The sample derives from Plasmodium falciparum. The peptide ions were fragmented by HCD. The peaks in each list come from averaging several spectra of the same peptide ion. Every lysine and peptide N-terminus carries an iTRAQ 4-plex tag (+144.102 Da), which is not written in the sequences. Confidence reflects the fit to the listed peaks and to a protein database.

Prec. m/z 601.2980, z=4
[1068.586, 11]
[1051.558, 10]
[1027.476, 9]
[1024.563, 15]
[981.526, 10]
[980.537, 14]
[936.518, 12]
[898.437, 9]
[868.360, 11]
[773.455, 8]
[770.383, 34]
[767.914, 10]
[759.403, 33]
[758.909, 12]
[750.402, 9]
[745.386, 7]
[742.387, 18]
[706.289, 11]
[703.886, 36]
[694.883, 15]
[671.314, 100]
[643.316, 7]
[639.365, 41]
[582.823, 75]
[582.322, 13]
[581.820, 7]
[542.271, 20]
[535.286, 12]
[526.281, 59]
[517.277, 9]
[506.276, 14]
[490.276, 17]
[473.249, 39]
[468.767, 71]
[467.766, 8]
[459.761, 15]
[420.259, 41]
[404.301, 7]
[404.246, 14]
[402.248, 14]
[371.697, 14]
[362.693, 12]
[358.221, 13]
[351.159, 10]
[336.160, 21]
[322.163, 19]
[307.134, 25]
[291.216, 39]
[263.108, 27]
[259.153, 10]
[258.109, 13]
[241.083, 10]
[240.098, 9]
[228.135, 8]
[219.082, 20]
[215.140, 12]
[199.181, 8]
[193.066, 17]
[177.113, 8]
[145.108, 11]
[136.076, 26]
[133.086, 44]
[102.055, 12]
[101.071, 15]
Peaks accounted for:
291.216 y1
420.259 y2
535.286 y3
404.246 y4++
936.518 y5
468.767 y5++
1051.558 y6
526.281 y6++
582.823 y7++
639.365 y8++
703.886 y9++
767.914 y10++
259.153 b1
358.221 b2
473.249 b3
868.360 b6
402.248 y2-H2O
517.277 y3-H2O
459.761 y5-H2O++
694.883 y9-H2O++
758.909 y10-H2O++
759.403 y10-NH3++
542.271 b4-H3PO4
671.314 b5-H3PO4
770.383 b6-H3PO4
898.437 b7-H3PO4
1027.476 b8-H3PO4
228.135 VQ internal
240.098 QE-H2O internal
258.109 QE internal
101.071 immonium Q
102.055 immonium E
145.108 whole tag
Ranking:
* NVDS[Phospho]EVQEIIDEKDEK [0.99]
Mods: phosphorylation on S4
Chemical formula: C90[13C]9H165N23[15N]3O40P
Matched intensity: 65%
Backbone bonds with an ion: 13 of 15